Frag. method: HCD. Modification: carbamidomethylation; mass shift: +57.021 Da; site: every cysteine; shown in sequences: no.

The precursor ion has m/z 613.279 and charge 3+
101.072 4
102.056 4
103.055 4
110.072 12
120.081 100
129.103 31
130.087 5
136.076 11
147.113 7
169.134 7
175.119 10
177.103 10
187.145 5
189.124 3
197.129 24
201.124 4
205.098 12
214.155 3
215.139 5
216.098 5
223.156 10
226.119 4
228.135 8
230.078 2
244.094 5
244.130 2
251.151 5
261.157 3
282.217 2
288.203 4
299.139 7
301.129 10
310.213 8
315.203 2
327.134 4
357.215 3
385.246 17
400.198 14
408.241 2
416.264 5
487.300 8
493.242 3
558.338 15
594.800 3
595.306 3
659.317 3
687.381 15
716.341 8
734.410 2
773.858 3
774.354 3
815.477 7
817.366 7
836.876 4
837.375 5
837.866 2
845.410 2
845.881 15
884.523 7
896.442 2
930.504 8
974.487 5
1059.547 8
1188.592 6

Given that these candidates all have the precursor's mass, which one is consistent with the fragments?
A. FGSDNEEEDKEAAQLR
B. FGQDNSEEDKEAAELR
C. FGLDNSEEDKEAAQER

FGSDNEEEDKEAAQLR, choice A. Matching b and y ions: 18 for A, 5 for B and 4 for C.

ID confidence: 99%
Labelled peaks: y1 at 175.12, y2 at 288.20, y3 at 416.26, y4 at 487.30, y5 at 558.34, y6 at 687.38, y7 at 815.48, y7++ at 408.24, y8 at 930.50, y9 at 1059.55, y10 at 1188.59, y10++ at 594.80, y11++ at 659.32, y12++ at 716.34, y13++ at 773.86, y14++ at 817.37, y15++ at 845.88, b2 at 205.10, y15-H2O++ at 836.88, y15-NH3++ at 837.38, a2 at 177.10, internal NE-CO at 216.10, internal DN at 230.08, internal NE at 244.09, internal DK at 244.13, immonium Q at 101.07, immonium E at 102.06, immonium F at 120.08, y10++ 13C at 595.31, y13++ 13C at 774.35